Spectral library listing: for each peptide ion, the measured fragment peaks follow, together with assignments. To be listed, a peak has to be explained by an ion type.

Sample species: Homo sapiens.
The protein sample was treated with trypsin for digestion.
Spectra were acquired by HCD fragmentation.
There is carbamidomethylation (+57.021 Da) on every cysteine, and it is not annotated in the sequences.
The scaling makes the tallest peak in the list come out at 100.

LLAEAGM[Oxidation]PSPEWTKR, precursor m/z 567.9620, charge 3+
157.098 = 7 "internal PS-CO"
157.134 = 3 "internal LA-CO"
173.093 = 6 "internal AE-CO"
175.120 = 10 "y1"
183.078 = 3 "internal AE-H2O"
185.093 = 4 "internal PS"
185.129 = 4 "internal LA"
199.182 = 70 "a2"
201.088 = 10 "internal AE"
205.066 = 4 "internal GM[Oxidation]"
227.104 = 3 "internal PE"
227.177 = 27 "b2"
258.112 = 3 "internal EAG"
272.126 = 5 "internal AEA"
276.103 = 9 "internal AGM[Oxidation]"
298.214 = 4 "b3"
303.215 = 2 "y2"
314.173 = 2 "internal LAE"
329.148 = 3 "internal AEAG"
404.264 = 6 "y3"
405.146 = 2 "internal EAGM[Oxidation]"
408.724 = 9 "y6²⁺"
452.242 = 2 "y7²⁺"
500.767 = 11 "y8²⁺"
542.287 = 4 "y9-CH4SO²⁺"
570.799 = 3 "y10-CH4SO²⁺"
574.282 = 3 "y9²⁺"
590.344 = 15 "y4"
602.795 = 4 "y10²⁺"
606.315 = 7 "y11-CH4SO²⁺"
638.314 = 7 "y11²⁺"
642.330 = 2 "internal PEWTK"
670.836 = 4 "y12-CH4SO²⁺"
693.831 = 2 "y12-H2O²⁺"
702.838 = 3 "y12²⁺"
706.356 = 12 "y13-CH4SO²⁺"
719.388 = 3 "y5"
738.356 = 11 "y13²⁺"
816.441 = 44 "y6"
903.473 = 7 "y7"
982.515 = 5 "y8-H2O"
1000.526 = 100 "y8"
1211.631 = 2 "y11-CH4SO"
ID confidence: 0.99